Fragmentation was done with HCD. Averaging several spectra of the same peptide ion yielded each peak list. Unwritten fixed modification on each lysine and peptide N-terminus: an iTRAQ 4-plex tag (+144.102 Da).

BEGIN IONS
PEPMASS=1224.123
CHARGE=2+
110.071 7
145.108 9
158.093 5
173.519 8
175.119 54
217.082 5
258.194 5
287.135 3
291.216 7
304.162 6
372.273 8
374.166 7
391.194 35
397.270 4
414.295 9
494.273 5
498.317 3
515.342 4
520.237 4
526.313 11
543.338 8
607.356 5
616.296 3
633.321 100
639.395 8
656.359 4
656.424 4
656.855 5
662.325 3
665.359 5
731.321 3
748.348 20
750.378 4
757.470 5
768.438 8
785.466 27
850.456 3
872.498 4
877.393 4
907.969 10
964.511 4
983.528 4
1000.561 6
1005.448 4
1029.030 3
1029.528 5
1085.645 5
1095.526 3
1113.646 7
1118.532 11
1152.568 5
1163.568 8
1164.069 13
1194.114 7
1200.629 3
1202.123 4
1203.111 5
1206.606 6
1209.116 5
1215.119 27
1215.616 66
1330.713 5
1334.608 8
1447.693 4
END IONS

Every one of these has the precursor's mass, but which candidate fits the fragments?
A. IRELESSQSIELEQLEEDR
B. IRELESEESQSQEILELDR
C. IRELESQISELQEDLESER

C

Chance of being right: 99%
Peaks accounted for: y5 = 633.321; precursor-NH3²⁺ = 1215.616; y1 = 175.119; y3 = 391.194; precursor-H2O²⁺ = 1215.119; b5 = 785.466; y6 = 748.348; b3-NH3 = 526.313; y9 = 1118.532; b14²⁺ = 907.969; intact tag = 145.108; b2 = 414.295; y11 = 1334.608; b5-NH3 = 768.438; b3 = 543.338; b4-NH3 = 639.395; b8 = 1113.646; y3-NH3 = 374.166; b7 = 1000.561; y2 = 304.162; int ES = 217.082; y1-NH3 = 158.093; a8 = 1085.645; a5 = 757.470; b10-H2O²⁺+i = 656.855; b16²⁺+i = 1029.528; b10²⁺ = 665.359; b1 = 258.194; b2-NH3 = 397.270; a3 = 515.342; y4 = 520.237; y7 = 877.393; y8 = 1005.448; b7-NH3 = 983.528; y12 = 1447.693; b6 = 872.498; b15²⁺ = 964.511; b10-H2O²⁺ = 656.359; b4 = 656.424; y2-NH3 = 287.135; y6-NH3 = 731.321; y5-NH3 = 616.296; y18²⁺ = 1095.526; b16²⁺ = 1029.030; b13²⁺ = 850.456